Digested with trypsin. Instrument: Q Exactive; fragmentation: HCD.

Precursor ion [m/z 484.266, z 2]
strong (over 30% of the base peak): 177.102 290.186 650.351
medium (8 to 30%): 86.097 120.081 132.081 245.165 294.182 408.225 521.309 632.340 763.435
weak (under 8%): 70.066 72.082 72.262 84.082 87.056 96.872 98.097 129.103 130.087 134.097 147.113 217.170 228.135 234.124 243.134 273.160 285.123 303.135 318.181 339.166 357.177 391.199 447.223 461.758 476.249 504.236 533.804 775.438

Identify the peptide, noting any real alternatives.
  [+57.0215]-FIELNFK (85%)
  other (15%)

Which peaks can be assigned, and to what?
147.113 y(1) | 294.182 y(2) | 408.225 y(3) | 521.309 y(4) | 650.351 y(5) | 763.435 y(6) | 318.181 b(2) | 447.223 b(3) | 129.103 y(1)-18 | 130.087 y(1)-17 | 391.199 y(3)-17 | 632.340 y(5)-18 | 177.102 a(1) | 290.186 a(2) | 228.135 internal LN | 243.134 internal IE | 339.166 internal ELN-18 | 357.177 internal ELN | 84.082 immonium K-17 | 86.097 immonium L/I | 87.056 immonium N | 120.081 immonium F

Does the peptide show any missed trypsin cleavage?
The peptide contains none.

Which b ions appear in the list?
b2 and b3.

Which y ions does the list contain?
y1, y2, y3, y4, y5 and y6.

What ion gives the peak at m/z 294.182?
The signal at m/z 294.182 corresponds to y(2), namely the last 2 residues (FK), charge 1+.